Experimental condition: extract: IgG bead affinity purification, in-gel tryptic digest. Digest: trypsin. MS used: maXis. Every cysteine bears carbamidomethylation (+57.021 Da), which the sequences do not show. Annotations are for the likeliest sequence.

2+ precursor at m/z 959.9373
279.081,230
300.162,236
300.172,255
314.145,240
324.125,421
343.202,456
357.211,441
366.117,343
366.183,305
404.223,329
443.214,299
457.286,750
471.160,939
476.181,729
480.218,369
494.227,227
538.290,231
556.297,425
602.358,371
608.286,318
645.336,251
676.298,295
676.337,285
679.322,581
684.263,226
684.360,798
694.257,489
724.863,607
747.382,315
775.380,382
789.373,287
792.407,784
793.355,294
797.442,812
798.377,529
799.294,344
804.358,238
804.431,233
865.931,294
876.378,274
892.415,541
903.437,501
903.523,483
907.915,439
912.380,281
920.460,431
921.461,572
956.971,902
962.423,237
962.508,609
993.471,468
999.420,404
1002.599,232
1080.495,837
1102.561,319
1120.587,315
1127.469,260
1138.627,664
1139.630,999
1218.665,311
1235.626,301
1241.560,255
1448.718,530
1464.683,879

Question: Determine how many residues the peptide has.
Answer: The peptide has 17 residues.

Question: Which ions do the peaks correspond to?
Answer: 324.125 [y3 +MSS], 471.160 [y4 +M[Oxidation]], 684.263 [y6 +NV], 799.294 [y7 +D], 912.380 [y8 +I], 999.420 [y9 +S], 1127.469 [y10 +Q], 366.183 [b3 +FFA], 480.218 [b4 +N], 608.286 [b5 +Q], 679.322 [b6 +A], 792.407 [b7 +L], 920.460 [b8 +Q], 1120.587 [b10 +SI], 1235.626 [b11 +D], 1448.718 [b13 +NV], 775.380 [b7-NH3], 903.437 [b8-NH3], 1102.561 [b10-H2O], 314.145 [internal ANQ], 366.117 [internal M[Oxidation]MS], 476.181 [internal DNVM[Oxidation]]

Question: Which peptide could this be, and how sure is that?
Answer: FFANQALQSIDNVM[Oxidation]MSS
Assignment confidence: strong
Alternatives: FFANQALQSIDNVMM[Oxidation]SS - very weak

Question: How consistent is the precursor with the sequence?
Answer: The mass error is 0.0 ppm, as the calculated m/z is 959.9373.

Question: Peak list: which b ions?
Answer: b3, b4, b5, b6, b7, b8, b10, b11 and b13.

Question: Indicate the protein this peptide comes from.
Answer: Serine/threonine-protein phosphatase 2A 65 kDa regulatory subunit A beta isoform (PP2AA2, Q38950), residues 571 to 587; the same sequence is also encoded elsewhere (other genes: 1).